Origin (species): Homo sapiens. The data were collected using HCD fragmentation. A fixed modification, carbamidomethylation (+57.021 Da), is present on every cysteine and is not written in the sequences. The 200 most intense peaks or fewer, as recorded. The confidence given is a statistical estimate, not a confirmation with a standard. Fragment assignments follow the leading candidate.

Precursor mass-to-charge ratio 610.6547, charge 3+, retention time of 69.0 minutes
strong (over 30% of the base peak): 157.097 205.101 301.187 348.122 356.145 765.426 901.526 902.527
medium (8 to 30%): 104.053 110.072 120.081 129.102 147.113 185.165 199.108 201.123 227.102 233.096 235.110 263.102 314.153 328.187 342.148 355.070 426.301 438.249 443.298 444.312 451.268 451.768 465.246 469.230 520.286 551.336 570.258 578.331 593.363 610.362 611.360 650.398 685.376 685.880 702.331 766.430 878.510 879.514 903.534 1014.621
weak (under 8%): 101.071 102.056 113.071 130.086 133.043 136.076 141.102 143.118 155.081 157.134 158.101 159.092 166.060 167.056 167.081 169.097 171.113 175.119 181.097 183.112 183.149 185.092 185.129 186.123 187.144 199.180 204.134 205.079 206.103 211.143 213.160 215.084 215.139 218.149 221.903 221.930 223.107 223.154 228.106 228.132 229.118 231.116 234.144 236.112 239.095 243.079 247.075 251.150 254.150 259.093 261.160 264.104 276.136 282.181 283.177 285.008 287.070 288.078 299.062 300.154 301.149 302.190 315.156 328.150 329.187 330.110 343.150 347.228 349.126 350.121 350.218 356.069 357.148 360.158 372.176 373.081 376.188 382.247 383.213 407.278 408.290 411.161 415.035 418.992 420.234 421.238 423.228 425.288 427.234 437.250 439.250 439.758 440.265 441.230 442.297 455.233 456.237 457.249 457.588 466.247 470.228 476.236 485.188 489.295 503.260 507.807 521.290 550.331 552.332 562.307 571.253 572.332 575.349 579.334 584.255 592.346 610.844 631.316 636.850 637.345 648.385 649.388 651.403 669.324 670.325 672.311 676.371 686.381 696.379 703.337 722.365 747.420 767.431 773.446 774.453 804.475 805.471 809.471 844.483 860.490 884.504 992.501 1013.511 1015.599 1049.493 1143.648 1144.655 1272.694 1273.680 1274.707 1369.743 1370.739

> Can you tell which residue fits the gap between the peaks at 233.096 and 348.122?
Peak-to-peak difference 115.026; matches aspartate (D), residue mass 115.027.

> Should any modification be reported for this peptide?
The answer is no.

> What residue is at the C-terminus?
R (arginine).

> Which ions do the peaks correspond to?
| m/z | ion |
|---|---|
| 175.119 | y1 |
| 423.228 | y3 |
| 520.286 | y4 |
| 648.385 | y5 |
| 804.475 | y7 |
| 901.526 | y8 |
| 451.268 | y8^2 |
| 1014.621 | y9 |
| 507.807 | y9^2 |
| 1143.648 | y10 |
| 572.332 | y10^2 |
| 1272.694 | y11 |
| 636.850 | y11^2 |
| 1369.743 | y12 |
| 685.376 | y12^2 |
| 233.096 | b2 |
| 348.122 | b3 |
| 503.260 | y4-17 |
| 884.504 | y8-17 |
| 676.371 | y12-18^2 |
| 215.084 | b2-18 |
| 330.110 | b3-18 |
| 205.101 | a2 |
| 254.150 | internal PGV |
| 356.145 | internal PEE |
| 360.158 | internal MDL |
| 372.176 | internal EEL |
| 382.247 | internal PGVK |
| 469.230 | internal LPEE |
| 102.056 | Imm-E |
| 104.053 | Imm-M |
| 120.081 | Imm-F |
| 206.103 | a2 isotope |
| 349.126 | b3 isotope |
| 357.148 | internal PEE isotope |
| 451.768 | y8^2 isotope |
| 521.290 | y4 isotope |
| 649.388 | y5 isotope |
| 685.880 | y12^2 isotope |
| 686.381 | y12^2 2nd isotope |
| 805.471 | y7 isotope |
| 902.527 | y8 isotope |
| 903.534 | y8 2nd isotope |
| 1144.655 | y10 isotope |
| 1370.739 | y12 isotope |

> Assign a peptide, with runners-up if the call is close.
  TMDLPEELPGVKPFTR	secure, 99%

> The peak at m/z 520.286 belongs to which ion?
It is y4 at m/z 520.286: the last 4 residues (PFTR), charge 1+.

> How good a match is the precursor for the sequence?
Against the calculated m/z of 610.6537, the error is +1.6 ppm.

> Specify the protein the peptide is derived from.
Methylmalonyl-CoA mutase, mitochondrial (MMUT, P22033), residues 78 to 93.

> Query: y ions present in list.
y1, y3, y4, y5, y7, y8, y9, y10, y11 and y12.